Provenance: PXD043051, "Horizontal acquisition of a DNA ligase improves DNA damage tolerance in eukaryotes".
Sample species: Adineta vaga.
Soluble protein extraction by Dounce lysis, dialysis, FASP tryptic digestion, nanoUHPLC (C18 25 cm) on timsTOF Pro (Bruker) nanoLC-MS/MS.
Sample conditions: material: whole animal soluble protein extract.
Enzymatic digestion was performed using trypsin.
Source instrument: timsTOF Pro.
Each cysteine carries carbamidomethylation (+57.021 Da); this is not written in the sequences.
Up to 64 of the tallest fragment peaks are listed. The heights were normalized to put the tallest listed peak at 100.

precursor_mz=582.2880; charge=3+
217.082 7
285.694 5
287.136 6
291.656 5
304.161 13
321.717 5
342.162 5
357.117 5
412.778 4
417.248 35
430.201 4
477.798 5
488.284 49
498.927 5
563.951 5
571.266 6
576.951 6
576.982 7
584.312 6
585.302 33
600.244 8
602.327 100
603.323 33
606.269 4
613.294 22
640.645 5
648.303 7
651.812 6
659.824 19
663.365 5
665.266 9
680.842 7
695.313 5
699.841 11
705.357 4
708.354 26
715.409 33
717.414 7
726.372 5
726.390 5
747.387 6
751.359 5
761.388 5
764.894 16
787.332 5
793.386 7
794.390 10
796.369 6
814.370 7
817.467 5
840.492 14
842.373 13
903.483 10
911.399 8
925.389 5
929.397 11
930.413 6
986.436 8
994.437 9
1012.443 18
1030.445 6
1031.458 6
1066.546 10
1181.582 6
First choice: SELPHDYSTLNALER
Certainty: high
Mods: none; Monoisotopic mass: 1743.8428 Da; Bonds covered: 12 of 14; Neutral mass: 1743.842 Da
Interpreted peaks: b2 = 217.082, y2-NH3 = 287.136, y2 = 304.161, y3 = 417.248, y4 = 488.284, y5-H2O = 584.312, y5-NH3 = 585.302, internal-PHDYS = 600.244, y5 = 602.327, y11^2 = 659.824, y12-NH3^2 = 699.841, y12^2 = 708.354, y6 = 715.409, y13^2 = 764.894, a7 = 814.370, b7 = 842.373, y8 = 903.483, b8-H2O = 911.399, b8 = 929.397, b9-H2O = 1012.443, b9 = 1030.445, b9 M+1 = 1031.458, y9 = 1066.546, y10 = 1181.582